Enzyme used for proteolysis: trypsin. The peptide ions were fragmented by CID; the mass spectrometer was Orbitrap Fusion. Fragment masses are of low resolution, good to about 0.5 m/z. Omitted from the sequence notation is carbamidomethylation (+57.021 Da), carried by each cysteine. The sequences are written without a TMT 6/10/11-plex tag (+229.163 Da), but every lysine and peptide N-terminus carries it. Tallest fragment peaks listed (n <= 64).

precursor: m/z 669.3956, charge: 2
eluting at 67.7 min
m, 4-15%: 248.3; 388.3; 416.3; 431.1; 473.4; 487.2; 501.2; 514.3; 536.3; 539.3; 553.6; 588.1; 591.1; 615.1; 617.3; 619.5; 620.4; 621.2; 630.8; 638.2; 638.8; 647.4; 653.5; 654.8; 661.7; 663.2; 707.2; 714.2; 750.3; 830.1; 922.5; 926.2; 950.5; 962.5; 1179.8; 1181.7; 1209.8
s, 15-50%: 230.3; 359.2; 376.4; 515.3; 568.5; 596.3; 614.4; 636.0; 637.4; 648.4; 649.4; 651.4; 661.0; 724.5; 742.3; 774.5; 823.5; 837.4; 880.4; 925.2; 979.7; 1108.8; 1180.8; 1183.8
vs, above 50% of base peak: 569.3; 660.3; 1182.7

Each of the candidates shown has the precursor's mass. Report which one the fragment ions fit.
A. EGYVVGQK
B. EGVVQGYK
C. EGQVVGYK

Candidate B: EGVVQGYK. Counting the matched b and y ions gives 7 for A, 13 for B and 9 for C.

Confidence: 99%
Fragment matches: 660.3 (precursor-H2O(2+)), 515.3 (b3), 596.3 (y3), 979.7 (y7), 823.5 (y5), 724.5 (y4), 614.4 (b4), 376.4 (y1), 359.2 (b1), 416.3 (b2), 388.3 (a2), 487.2 (a3), 962.5 (b7), 539.3 (y2), 922.5 (y6)